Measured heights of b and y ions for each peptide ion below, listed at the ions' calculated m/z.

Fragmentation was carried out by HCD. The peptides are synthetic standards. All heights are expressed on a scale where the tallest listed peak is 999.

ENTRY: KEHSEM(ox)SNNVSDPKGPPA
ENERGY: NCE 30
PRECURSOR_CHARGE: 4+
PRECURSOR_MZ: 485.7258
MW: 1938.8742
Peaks
187.108  123 = y2
258.145  11 = b2
283.668  156 = y6^2+
284.160  93 = y3
341.182  99 = y4
358.482  57 = b9^3+
379.661  19 = b6^2+
395.204  30 = b3
420.516  23 = b11^3+
423.177  27 = b7^2+
469.277  30 = y5
480.198  153 = b8^2+
482.236  42 = b4
533.907  25 = b14^3+
537.219  999 = b9^2+
552.914  123 = b15^3+
566.330  502 = y6
585.265  27 = b16^3+
586.754  97 = b10^2+
630.270  18 = b11^2+
681.357  96 = y7
687.783  86 = b12^2+
758.314  31 = b6
768.389  273 = y8
$$$$

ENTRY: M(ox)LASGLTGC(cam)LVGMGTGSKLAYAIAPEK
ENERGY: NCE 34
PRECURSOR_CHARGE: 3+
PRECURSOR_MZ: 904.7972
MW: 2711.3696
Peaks
147.113  171 = y1
261.127  770 = b2
276.155  89 = y2
332.164  487 = b3
373.208  999 = y3
444.245  430 = y4
557.329  88 = y5
589.301  57 = b6
628.366  78 = y6
690.349  33 = b7
703.388  72 = y14^2+
768.908  38 = y15^2+
791.430  103 = y7
797.419  96 = y16^2+
846.953  113 = y17^2+
862.467  78 = y8
975.551  75 = y9
983.510  53 = y19^2+
1012.021  68 = y20^2+
1062.545  113 = y21^2+
1103.646  42 = y10
1147.598  51 = y23^2+
1191.114  70 = y24^2+
1226.632  63 = y25^2+
1247.699  53 = y12
1405.769  173 = y14
1536.809  45 = y15
1593.830  219 = y16
1692.899  61 = y17
$$$$

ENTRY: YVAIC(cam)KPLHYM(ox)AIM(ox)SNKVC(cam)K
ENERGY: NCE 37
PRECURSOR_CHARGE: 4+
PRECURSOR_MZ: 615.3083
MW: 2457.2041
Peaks
136.075  999 = Imm-Y
147.113  75 = y1
263.139  271 = b2
307.143  237 = y2
334.176  110 = b3
406.212  86 = y3
441.712  24 = y7^2+
498.254  21 = y8^2+
533.773  28 = y9^2+
534.307  35 = y4
575.282  27 = y14^3+
575.284  27 = b14^3+
607.291  30 = y10^2+
607.291  30 = b5
648.350  34 = y5
671.324  27 = y16^3+
688.822  11 = y11^2+
732.362  21 = b12^2+
735.382  62 = y6
735.386  62 = b6
757.352  32 = y12^2+
862.420  87 = y14^2+
862.422  87 = b14^2+
882.417  67 = y7
926.468  19 = y15^2+
995.501  21 = y8
1006.483  33 = y16^2+
1066.538  36 = y9
1213.574  14 = y10
1376.637  11 = y11
$$$$

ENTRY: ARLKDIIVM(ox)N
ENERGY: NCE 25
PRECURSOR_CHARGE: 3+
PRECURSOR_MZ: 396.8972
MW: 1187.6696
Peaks
133.061  911 = y1
228.146  43 = b2
280.096  193 = y2
292.679  146 = b5^2+
341.230  54 = b3
349.221  244 = b6^2+
379.165  67 = y3
405.763  573 = b7^2+
455.298  999 = b8^2+
469.325  126 = b4
528.815  127 = b9^2+
584.352  178 = b5
697.436  167 = b6
810.520  125 = b7
909.588  24 = b8
$$$$

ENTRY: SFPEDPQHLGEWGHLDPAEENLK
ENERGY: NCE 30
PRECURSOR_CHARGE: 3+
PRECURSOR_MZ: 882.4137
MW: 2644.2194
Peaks
147.113  172 = y1
235.108  216 = b2
260.197  77 = y2
374.240  97 = y3
503.282  105 = y4
583.296  134 = y10^2+
611.807  54 = y11^2+
632.325  50 = y5
704.846  142 = y12^2+
797.878  189 = y14^2+
800.415  999 = y7
809.358  68 = b14^2+
854.420  125 = y15^2+
915.442  353 = y8
922.950  179 = y16^2+
1028.526  245 = y9
1035.506  733 = y18^2+
1093.019  186 = y19^2+
1136.501  18 = b20^2+
1157.540  91 = y20^2+
1165.585  22 = y10
1193.522  58 = b21^2+
1206.067  577 = y21^2+
1222.606  95 = y11
1237.548  23 = b11
1408.686  21 = y12
1480.649  21 = b13
1594.750  40 = y14
$$$$

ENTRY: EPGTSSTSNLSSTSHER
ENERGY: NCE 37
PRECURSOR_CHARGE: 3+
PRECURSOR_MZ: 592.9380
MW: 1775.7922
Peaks
175.119  147 = y1
221.114  26 = y3^2+
264.630  24 = y4^2+
284.124  18 = b3
304.162  81 = y2
358.670  39 = y6^2+
385.172  30 = b4
402.186  69 = y7^2+
441.220  113 = y3
458.728  36 = y8^2+
515.749  18 = y9^2+
528.253  207 = y4
559.265  60 = y10^2+
629.300  217 = y5
653.305  30 = y12^2+
660.284  24 = b7
696.821  49 = y13^2+
716.332  503 = y6
747.316  17 = b8
803.364  999 = y7
861.358  50 = b9
916.448  225 = y8
1030.491  131 = y9
1117.523  128 = y10
1218.571  29 = y11
$$$$

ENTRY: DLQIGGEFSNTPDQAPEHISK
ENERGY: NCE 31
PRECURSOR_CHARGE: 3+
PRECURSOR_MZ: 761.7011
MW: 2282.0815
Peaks
147.113  188 = y1
229.118  684 = b2
234.145  262 = y2
347.229  242 = y3
355.695  46 = y6^2+
357.177  999 = b3
470.261  120 = b4
527.282  34 = b5
561.283  263 = y10^2+
611.807  80 = y11^2+
668.828  39 = y12^2+
710.383  714 = y6
712.344  138 = y13^2+
713.346  41 = b7
781.420  230 = y7
785.878  133 = y14^2+
860.415  45 = b8
878.910  103 = y16^2+
907.421  517 = y17^2+
909.479  136 = y8
963.963  268 = y18^2+
1024.506  79 = y9
1027.993  57 = y19^2+
1121.559  837 = y10
1222.606  180 = y11
1336.649  93 = y12
1423.681  100 = y13
$$$$

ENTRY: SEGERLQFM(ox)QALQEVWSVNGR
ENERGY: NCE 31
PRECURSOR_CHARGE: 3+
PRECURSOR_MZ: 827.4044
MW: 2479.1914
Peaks
175.119  110 = y1
217.082  113 = b2
232.140  74 = y2
346.183  144 = y3
445.252  186 = y4
474.233  66 = b8^2+
532.284  545 = y5
547.750  149 = b9^2+
559.247  80 = b5
611.780  185 = b10^2+
647.298  297 = b11^2+
672.331  82 = b6
703.840  58 = b12^2+
718.363  999 = y6
767.870  35 = b13^2+
800.390  365 = b7
817.432  463 = y7
832.391  69 = b14^2+
946.474  524 = y8
947.458  336 = b8
1074.533  566 = y9
1094.494  219 = b9
1132.566  42 = y19^2+
1187.617  256 = y10
1222.552  71 = b10
1258.654  86 = y11
1293.589  166 = b11
1406.673  104 = b12
$$$$

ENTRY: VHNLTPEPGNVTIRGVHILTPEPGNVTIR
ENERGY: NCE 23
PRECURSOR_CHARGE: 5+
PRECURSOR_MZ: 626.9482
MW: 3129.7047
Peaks
175.119  65 = y1
195.129  13 = y3^2+
237.135  320 = b2
244.663  32 = y4^2+
283.158  80 = b5^2+
288.203  78 = y2
301.685  37 = y5^2+
331.685  76 = b6^2+
351.178  139 = b3
378.722  999 = y7^2+
389.251  587 = y3
396.206  73 = b7^2+
464.262  197 = b4
488.319  247 = y4
491.769  128 = y9^2+
515.963  8 = y14^3+
530.265  14 = b10^2+
542.293  47 = y10^2+
565.309  487 = b5
579.799  10 = b11^2+
602.362  241 = y5
607.995  80 = b17^3+
645.690  76 = b18^3+
659.383  294 = y6
662.362  7 = b6
683.385  117 = b19^3+
686.865  33 = b13^2+
717.067  356 = b20^3+
729.418  10 = y20^3+
748.425  18 = y21^3+
749.418  20 = b21^3+
756.436  524 = y7
780.776  464 = y22^3+
791.405  130 = b7
792.432  481 = b22^3+
823.791  8 = y23^3+
842.960  25 = b16^2+
843.791  79 = b24^3+
856.142  96 = y24^3+
881.805  79 = b25^3+
885.479  15 = y8
911.490  48 = b17^2+
927.519  13 = y26^3+
948.510  28 = b27^3+
968.032  32 = b18^2+
982.532  186 = y9
987.068  8 = y18^2+
1024.574  53 = b19^2+
1075.097  58 = b20^2+
1083.579  61 = y10
1170.661  22 = y22^2+
1188.145  9 = b22^2+
1196.663  25 = y11
1585.844  6 = b15
$$$$

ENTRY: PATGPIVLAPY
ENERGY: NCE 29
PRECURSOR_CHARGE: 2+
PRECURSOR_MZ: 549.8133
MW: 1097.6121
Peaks
169.097  38 = b2
182.081  13 = y1
270.145  18 = b3
279.134  999 = y2
327.166  25 = b4
350.171  76 = y3
424.219  12 = b5
537.303  95 = b6
636.372  194 = b7
749.456  89 = b8
820.493  81 = b9
$$$$

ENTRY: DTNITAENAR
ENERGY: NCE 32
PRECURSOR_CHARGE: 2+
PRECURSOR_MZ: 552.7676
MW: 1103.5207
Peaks
175.119  51 = y1
217.082  88 = b2
246.156  16 = y2
331.125  164 = b3
360.199  69 = y3
444.209  29 = b4
489.242  102 = y4
545.257  13 = b5
560.279  310 = y5
661.326  999 = y6
774.410  173 = y7
888.453  119 = y8
$$$$

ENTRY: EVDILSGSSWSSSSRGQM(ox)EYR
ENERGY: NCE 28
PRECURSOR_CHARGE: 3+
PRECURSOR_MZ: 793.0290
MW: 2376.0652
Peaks
175.119  38 = y1
229.118  65 = b2
338.182  49 = y2
344.145  175 = b3
457.229  86 = b4
570.313  22 = b5
652.288  24 = y11^2+
745.328  26 = y12^2+
788.844  91 = y13^2+
832.360  113 = y14^2+
860.871  434 = y15^2+
904.387  999 = y16^2+
960.929  751 = y17^2+
1017.471  153 = y18^2+
1074.984  347 = y19^2+
$$$$